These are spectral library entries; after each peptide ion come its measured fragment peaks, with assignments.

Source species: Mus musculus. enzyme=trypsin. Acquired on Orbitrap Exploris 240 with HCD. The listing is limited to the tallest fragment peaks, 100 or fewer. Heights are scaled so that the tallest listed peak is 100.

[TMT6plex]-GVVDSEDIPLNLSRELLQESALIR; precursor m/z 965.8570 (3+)
{120.079, 7%}
{131.465, 6%}
{136.074, 6%}
{158.090, 5%} = y1-17
{159.089, 8%}
{175.116, 34%} = y1
{178.246, 5%}
{202.791, 5%}
{206.469, 5%}
{228.100, 11%}
{230.167, 26%} = whole tag
{248.177, 7%}
{287.188, 13%} = b1
{325.182, 6%} = int. PLN
{358.260, 14%} = a2
{376.269, 8%}
{386.255, 19%} = b2
{447.128, 7%} = int. DSED
{448.212, 6%}
{459.306, 7%}
{475.338, 6%}
{485.321, 12%} = b3
{559.346, 11%} = y5
{600.345, 29%} = b4
{609.695, 5%}
{713.767, 5%}
{740.670, 5%}
{769.953, 5%}
{816.441, 11%} = y7
{926.519, 22%} = y16^2+
{929.523, 8%} = y8
{930.434, 8%}
{931.441, 100%} = b7
{955.842, 6%}
{960.186, 17%} = precursor-17^3+
{983.061, 62%} = y17^2+
{1040.569, 19%} = b17^2+
{1042.605, 9%} = y9
{1044.522, 25%} = b8
{1085.095, 6%}
{1105.090, 8%} = y19^2+
{1148.610, 34%} = y20^2+
{1171.649, 13%} = y10
{1199.955, 7%}
{1206.125, 10%} = y21^2+
{1253.149, 5%}
{1255.651, 8%} = y22^2+
{1290.026, 6%}
{1305.186, 11%} = y23^2+
{1334.203, 13%}
{1361.218, 10%} = b23^2+
{1369.721, 26%}
{1624.887, 8%} = y14-17
{1723.070, 7%}
{1835.011, 11%} = y16-17
{2380.150, 6%}
Probability: 0.99

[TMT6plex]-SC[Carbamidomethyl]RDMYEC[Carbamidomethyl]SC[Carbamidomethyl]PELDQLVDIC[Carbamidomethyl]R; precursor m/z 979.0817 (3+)
{110.070, 8%}
{112.086, 8%} = imm. R-17
{133.041, 39%} = imm. C(cam)
{136.074, 26%} = imm. Y
{138.053, 14%}
{158.090, 8%} = y1-17
{175.116, 37%} = y1
{199.105, 21%} = int. PE-28
{204.084, 8%}
{227.099, 35%} = int. PE
{230.167, 20%} = whole tag
{244.089, 11%} = int. DQ
{248.066, 5%} = int. C[Carbamidomethyl]S
{318.118, 26%} = y2-17
{335.145, 16%} = y2
{338.687, 10%}
{340.182, 13%} = int. PEL
{357.171, 15%} = int. LDQ
{357.220, 5%}
{374.679, 34%} = b4^2+
{376.269, 5%}
{387.127, 9%} = int. C[Carbamidomethyl]PE
{448.227, 100%} = y3
{455.207, 20%} = int. PELD
{456.239, 6%} = int. DQLV
{507.731, 13%}
{521.727, 6%} = b6^2+
{546.226, 8%} = y4-17
{563.252, 35%} = y4
{572.252, 18%}
{583.263, 9%} = int. PELDQ
{586.249, 26%} = b7^2+
{620.759, 10%}
{652.266, 15%}
{652.767, 19%}
{662.318, 29%} = y5
{666.263, 16%} = b8^2+
{666.763, 20%} = b8^2+ 13C
{695.780, 14%}
{696.281, 16%}
{696.344, 7%} = int. PELDQL
{700.773, 7%} = b9-18^2+
{701.272, 8%} = b9-18^2+ 13C
{709.779, 15%} = b9^2+
{718.289, 6%}
{718.791, 7%}
{731.324, 23%} = b4-17
{744.287, 18%}
{748.348, 16%} = b4
{767.289, 8%}
{767.789, 9%}
{775.400, 24%} = y6
{775.794, 49%}
{776.295, 63%}
{781.286, 7%} = b10-17^2+
{781.782, 7%} = b10-17^2+ 13C
{789.791, 26%} = b10^2+
{790.292, 33%} = b10^2+ 13C
{862.360, 27%} = b5-17
{885.447, 11%} = y7-18
{886.431, 28%} = y7-17
{888.839, 8%}
{889.341, 19%}
{902.837, 20%} = b12^2+
{903.340, 38%} = b12^2+ 13C
{903.456, 55%} = y7
{910.436, 5%}
{959.883, 9%}
{973.744, 8%}
{1001.457, 5%} = y8-17
{1014.442, 6%}
{1016.892, 17%} = b14^2+
{1017.392, 38%} = b14^2+ 13C
{1018.483, 37%} = y8
{1025.422, 13%} = b6-17
{1067.428, 7%}
{1080.920, 6%} = b15^2+
{1081.420, 14%} = b15^2+ 13C
{1131.563, 35%} = y9
{1143.492, 10%} = a7
{1154.461, 14%} = b7-17
{1171.489, 14%} = b7
{1242.598, 6%} = y10-18
{1243.593, 7%} = y10-18 13C
{1245.008, 6%}
{1260.604, 13%} = y10
{1261.609, 13%} = y10 13C
{1357.655, 49%} = y11
{1358.658, 54%} = y11 13C
{1373.534, 6%}
{1381.553, 6%}
{1389.552, 7%}
{1390.056, 15%}
{1418.551, 6%} = b9
{1487.564, 7%}
{1488.573, 10%}
{1518.687, 7%}
{1550.578, 12%}
{1551.583, 17%}
{1579.578, 7%}
Probability: 0.99

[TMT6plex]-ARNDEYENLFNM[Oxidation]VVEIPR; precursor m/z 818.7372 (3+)
{120.079, 42%} = imm. F
{136.074, 18%} = imm. Y
{140.080, 3%}
{175.116, 13%} = y1
{181.058, 3%}
{198.084, 3%}
{200.136, 3%}
{219.113, 3%}
{230.167, 11%} = whole tag
{255.141, 24%} = y2-17
{262.081, 5%} = int. NM[Oxidation]
{262.115, 4%} = int. FN
{272.167, 29%} = y2
{286.175, 3%} = b3^2+
{297.151, 4%}
{307.696, 8%}
{343.688, 41%} = b4^2+
{368.223, 4%} = y3-17
{375.197, 3%} = int. NLF
{376.270, 10%}
{385.250, 21%} = y3
{394.210, 9%}
{399.196, 3%}
{408.208, 19%} = b5^2+
{475.741, 8%}
{489.739, 8%} = b6^2+
{505.311, 3%}
{514.290, 18%} = y4
{538.327, 6%}
{540.261, 17%}
{553.764, 3%}
{554.259, 34%} = b7^2+
{563.273, 3%}
{575.780, 3%}
{578.279, 4%}
{582.315, 4%}
{588.769, 6%}
{597.281, 17%}
{602.274, 4%} = b8-18^2+
{602.767, 12%} = b8-17^2+
{611.236, 3%}
{611.279, 100%} = b8^2+
{613.357, 36%} = y5
{644.818, 4%}
{645.311, 11%}
{653.823, 23%}
{658.815, 3%} = b9-18^2+
{667.820, 33%} = b9^2+
{669.341, 9%} = b4-17
{686.367, 15%} = b4
{712.423, 21%} = y6
{718.842, 4%}
{722.405, 3%}
{723.348, 4%}
{727.354, 6%}
{738.402, 3%}
{741.353, 11%} = b10^2+
{768.435, 3%}
{775.862, 4%}
{784.878, 3%}
{789.860, 6%} = b11-17^2+
{791.726, 4%}
{795.459, 27%} = y7-64
{797.737, 7%}
{798.378, 39%} = b11^2+
{815.409, 10%} = b5
{831.380, 3%}
{837.390, 4%}
{838.391, 5%}
{838.465, 4%}
{839.892, 5%}
{840.394, 7%}
{859.459, 3%} = y7
{867.418, 4%}
{892.476, 7%}
{909.500, 42%} = y8-64
{920.468, 6%}
{933.448, 3%}
{950.475, 5%} = a6
{961.439, 6%} = b6-17
{973.496, 5%} = y8
{978.471, 5%} = b6
{1039.545, 4%}
{1056.566, 35%} = y9-64
{1079.513, 10%} = a7
{1090.484, 8%} = b7-17
{1107.506, 13%} = b7
{1117.041, 5%}
{1120.564, 4%} = y9
{1124.533, 3%}
{1169.651, 5%} = y10-64
{1193.557, 7%} = a8
{1204.527, 9%} = b8-17
{1221.550, 30%} = b8
{1283.688, 4%} = y11-64
{1284.693, 4%} = y11-64 13C
{1306.638, 17%} = a9
{1334.634, 9%} = b9
{1453.715, 3%}
{1454.709, 3%}
Probability: 0.99